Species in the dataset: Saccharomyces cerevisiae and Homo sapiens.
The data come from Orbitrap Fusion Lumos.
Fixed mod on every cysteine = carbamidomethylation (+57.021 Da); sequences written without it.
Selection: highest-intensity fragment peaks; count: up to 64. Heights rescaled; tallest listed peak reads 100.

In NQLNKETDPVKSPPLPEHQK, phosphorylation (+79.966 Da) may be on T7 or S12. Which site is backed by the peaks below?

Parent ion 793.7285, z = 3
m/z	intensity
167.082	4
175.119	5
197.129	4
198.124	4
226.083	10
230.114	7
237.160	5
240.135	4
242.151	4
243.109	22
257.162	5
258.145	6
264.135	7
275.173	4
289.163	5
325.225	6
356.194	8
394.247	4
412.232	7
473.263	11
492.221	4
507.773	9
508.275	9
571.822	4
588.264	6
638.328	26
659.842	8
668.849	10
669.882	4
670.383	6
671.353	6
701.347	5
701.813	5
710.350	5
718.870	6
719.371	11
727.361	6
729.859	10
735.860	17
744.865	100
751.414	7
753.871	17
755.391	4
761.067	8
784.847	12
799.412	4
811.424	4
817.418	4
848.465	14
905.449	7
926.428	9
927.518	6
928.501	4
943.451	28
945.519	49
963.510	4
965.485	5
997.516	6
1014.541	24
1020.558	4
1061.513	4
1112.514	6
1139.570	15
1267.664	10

The peptide is NQLNKETDPVKS(+79.97)PPLPEHQK; the site is S12. It is S12, and not T7, that fits b_8 at 943.451, b_10 at 1139.570 and b_11 at 1267.664.

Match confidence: 99%
Annotation:
197.129 internal-PV
226.083 b_2-NH3
242.151 internal-QL
243.109 b_2
257.162 y_2-H2O
258.145 y_2-NH3
275.173 y_2
325.225 internal-PVK
356.194 b_3
412.232 y_3
473.263 y_8 2+
492.221 internal-PVKS(+79.97)
507.773 y_9-H3PO4 2+
508.275 y_9-H3PO4 2+ M+1
571.822 y_10-H3PO4 2+
638.328 y_5
668.849 b_12-H3PO4 2+
669.882 y_12-H3PO4 2+
670.383 y_12-H3PO4 2+ M+1
671.353 internal-PPLPEH
710.350 b_6-NH3
718.870 y_12 2+
751.414 y_6
761.067 precursor-H3PO4 3+
848.465 y_7
926.428 b_8-NH3
943.451 b_8
945.519 y_8
963.510 y_17-H3PO4 2+
1014.541 y_9-H3PO4
1112.514 y_9
1139.570 b_10
1267.664 b_11